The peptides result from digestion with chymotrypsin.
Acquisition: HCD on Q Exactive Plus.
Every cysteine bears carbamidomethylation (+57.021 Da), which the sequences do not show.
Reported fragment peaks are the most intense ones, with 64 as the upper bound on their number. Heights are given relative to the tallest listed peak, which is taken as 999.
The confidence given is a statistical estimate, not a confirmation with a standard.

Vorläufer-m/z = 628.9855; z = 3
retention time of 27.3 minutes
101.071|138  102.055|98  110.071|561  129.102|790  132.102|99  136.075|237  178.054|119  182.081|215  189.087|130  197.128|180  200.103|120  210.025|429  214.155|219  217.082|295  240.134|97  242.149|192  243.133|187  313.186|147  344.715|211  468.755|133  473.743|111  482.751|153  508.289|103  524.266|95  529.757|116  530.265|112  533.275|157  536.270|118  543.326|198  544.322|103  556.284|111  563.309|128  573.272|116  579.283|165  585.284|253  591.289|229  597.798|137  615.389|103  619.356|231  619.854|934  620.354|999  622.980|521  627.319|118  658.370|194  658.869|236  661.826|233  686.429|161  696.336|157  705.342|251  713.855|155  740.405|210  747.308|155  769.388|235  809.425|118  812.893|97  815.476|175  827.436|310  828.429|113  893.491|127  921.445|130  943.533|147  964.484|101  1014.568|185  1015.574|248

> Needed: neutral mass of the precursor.
From (m/z − 1.00728) × 3 we get 1883.935 Da.

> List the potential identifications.
ARAQEALSHTEQSKSEL (near certain)

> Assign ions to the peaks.
110.071  immonium H
622.980  precursor-H2O+++
827.436  b8
705.342  b13++
769.388  b14++
661.826  b12++
740.405  b7
243.133  y2-H2O
533.275  b10++
696.336  b13-H2O++
482.751  b9++
101.071  immonium Q
597.798  b11++
921.445  y8
563.309  y5
627.319  b6
809.425  b8-H2O
573.272  y10++
529.757  y9++
556.284  b5
473.743  b9-H2O++
964.484  b9
132.102  y1
102.055  immonium E
812.893  b15++
524.266  b10-H2O++

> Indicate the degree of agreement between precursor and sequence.
Calculation gives m/z 628.9852, hence an error of +0.5 ppm.